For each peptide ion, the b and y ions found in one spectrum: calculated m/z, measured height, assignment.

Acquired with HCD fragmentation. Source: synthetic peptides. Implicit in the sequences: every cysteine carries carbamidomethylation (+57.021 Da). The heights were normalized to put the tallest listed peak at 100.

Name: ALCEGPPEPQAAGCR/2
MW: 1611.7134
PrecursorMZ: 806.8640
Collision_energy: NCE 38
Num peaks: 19
175.119 10 y1
185.128 8 b2
335.150 2 y2
345.159 10 b3
380.182 12 y7²⁺
392.171 13 y3
463.208 13 y4
493.230 3 y9²⁺
534.245 13 y5
541.756 36 y10²⁺
662.304 5 y6
725.329 2 b7
759.357 100 y7
888.399 10 y8
985.452 42 y9
1082.505 42 y10
1139.526 43 y11
1268.569 12 y12
1428.599 3 y13

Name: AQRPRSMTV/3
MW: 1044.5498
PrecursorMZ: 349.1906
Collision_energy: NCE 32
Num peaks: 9
118.086 85 y1
200.103 24 b2
219.134 12 y2
305.183 94 b5²⁺
348.699 100 b6²⁺
414.219 39 b7²⁺
464.743 24 b8²⁺
696.390 9 b6
827.430 6 b7

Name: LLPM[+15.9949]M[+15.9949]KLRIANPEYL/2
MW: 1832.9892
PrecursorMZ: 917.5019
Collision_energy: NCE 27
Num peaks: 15
227.175 5 b2
295.165 9 y2
521.261 32 y4
635.304 6 y5
770.423 14 b13²⁺
804.418 100 y13²⁺
851.955 14 b14²⁺
860.960 5 y14²⁺
975.526 6 y8
1088.610 6 y9
1199.700 6 b10
1216.705 3 y10
1313.743 22 b11
1363.740 3 y11
1607.828 6 y13

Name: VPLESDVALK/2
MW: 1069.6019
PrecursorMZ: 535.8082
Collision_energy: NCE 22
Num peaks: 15
147.113 3 y1
197.128 8 b2
310.213 2 b3
430.302 3 y4
437.748 4 y8²⁺
439.255 2 b4
486.274 100 y9²⁺
526.287 1 b5
632.361 4 y6
641.314 2 b6
761.404 6 y7
811.420 1 b8
874.488 10 y8
924.504 1 b9
971.541 4 y9

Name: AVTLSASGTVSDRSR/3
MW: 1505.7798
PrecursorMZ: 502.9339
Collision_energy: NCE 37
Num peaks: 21
171.113 27 b2
175.119 13 y1
209.630 8 y3²⁺
262.151 7 y2
272.160 11 b3
310.659 1 y5²⁺
360.193 1 y6²⁺
410.717 3 y7²⁺
418.252 17 y3
439.228 6 y8²⁺
482.744 19 y9²⁺
518.263 24 y10²⁺
533.279 1 y4
561.779 100 y11²⁺
618.321 30 y12²⁺
620.311 4 y5
668.844 66 y13²⁺
820.427 1 y7
877.449 3 y8
964.481 2 y9
1122.550 3 y11

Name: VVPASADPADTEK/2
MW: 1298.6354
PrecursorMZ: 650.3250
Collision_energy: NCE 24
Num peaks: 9
199.144 4 b2
551.257 100 y11²⁺
600.791 1 y12²⁺
660.320 5 y6
775.347 1 y7
846.384 1 y8
933.416 5 y9
1004.453 2 y10
1101.506 7 y11

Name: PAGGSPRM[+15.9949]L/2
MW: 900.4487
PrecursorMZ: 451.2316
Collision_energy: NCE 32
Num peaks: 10
132.102 5 y1
169.097 55 b2
226.119 9 b3
283.140 2 b4
370.172 4 b5
532.291 15 y4
619.323 5 y5
676.345 11 y6
733.366 96 y7
804.403 100 y8

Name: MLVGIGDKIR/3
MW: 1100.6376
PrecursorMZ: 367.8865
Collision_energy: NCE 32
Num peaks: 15
175.119 19 y1
208.653 2 y3²⁺
245.132 6 b2
288.203 100 y2
294.677 13 y5²⁺
351.219 7 y6²⁺
379.730 23 y7²⁺
416.298 23 y3
429.264 8 y8²⁺
531.325 6 y4
571.327 6 b6
588.346 59 y5
701.430 7 y6
758.452 57 y7
857.520 6 y8

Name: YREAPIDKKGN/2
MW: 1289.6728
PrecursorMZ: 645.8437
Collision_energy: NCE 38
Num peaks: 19
133.061 2 y1
190.082 2 y2
309.156 6 b5²⁺
318.177 32 y3
320.172 7 b2
446.272 13 y4
449.214 8 b3
487.259 1 b8²⁺
520.251 18 b4
551.306 18 b9²⁺
561.299 3 y5
579.817 31 b10²⁺
617.304 4 b5
730.388 24 b6
771.436 3 y7
842.473 1 y8
845.415 100 b7
973.510 43 b8
1101.605 2 b9

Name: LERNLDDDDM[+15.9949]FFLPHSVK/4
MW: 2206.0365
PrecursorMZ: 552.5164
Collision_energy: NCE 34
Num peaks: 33
147.113 20 y1
235.640 2 y4²⁺
243.134 6 b2
246.181 4 y2
257.143 2 b4²⁺
284.166 13 y5²⁺
313.685 3 b5²⁺
333.213 21 y3
340.708 4 y6²⁺
371.198 8 b6²⁺
399.235 6 b3
414.242 2 y7²⁺
428.712 4 b7²⁺
470.272 14 y4
486.225 3 b8²⁺
487.777 4 y8²⁺
513.278 25 b4
543.739 16 b9²⁺
561.294 2 y9²⁺
567.325 100 y5
617.256 9 b10²⁺
626.362 9 b5
655.644 1 y16³⁺
680.409 28 y6
733.835 2 y12²⁺
741.389 15 b6
827.477 24 y7
856.416 8 b7
971.443 7 b8
974.546 10 y8
1086.470 8 b9
1233.505 5 b10
1380.574 2 b11

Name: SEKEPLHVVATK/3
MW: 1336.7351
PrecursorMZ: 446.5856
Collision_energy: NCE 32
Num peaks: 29
147.113 50 y1
173.092 6 b3²⁺
217.082 47 b2
248.160 49 y2
286.140 8 b5²⁺
319.198 50 y3
327.700 61 y6²⁺
345.177 9 b3
384.242 8 y7²⁺
411.211 100 b7²⁺
418.266 69 y4
432.769 61 y8²⁺
460.745 44 b8²⁺
474.219 39 b4
497.290 8 y9²⁺
510.280 20 b9²⁺
517.334 69 y5
545.798 11 b10²⁺
561.338 31 y10²⁺
571.272 12 b5
596.322 1 b11²⁺
625.859 2 y11²⁺
654.393 38 y6
684.356 38 b6
767.477 7 y7
821.415 11 b7
864.530 39 y8
920.484 2 b8
993.573 6 y9

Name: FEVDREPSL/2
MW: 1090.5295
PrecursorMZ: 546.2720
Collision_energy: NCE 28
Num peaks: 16
132.102 5 y1
219.134 2 y2
277.118 59 b2
316.187 10 y3
376.187 3 b3
388.682 2 b6²⁺
408.217 3 y7²⁺
437.209 3 b7²⁺
480.725 5 b8²⁺
601.330 6 y5
647.315 3 b5
716.357 31 y6
776.357 16 b6
815.426 100 y7
944.468 18 y8
960.442 8 b8

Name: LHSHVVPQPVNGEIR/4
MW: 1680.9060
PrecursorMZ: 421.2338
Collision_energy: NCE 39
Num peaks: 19
175.119 38 y1
238.124 2 b4²⁺
251.150 11 b2
287.658 13 b5²⁺
288.203 48 y2
337.193 39 b6²⁺
338.182 5 b3
385.719 20 b7²⁺
417.246 3 y3
449.748 8 b8²⁺
474.267 19 y4
475.241 26 b4
574.310 47 b5
588.310 100 y5
633.341 9 b12²⁺
673.378 79 b6
687.378 4 y6
784.431 3 y7
898.489 4 b8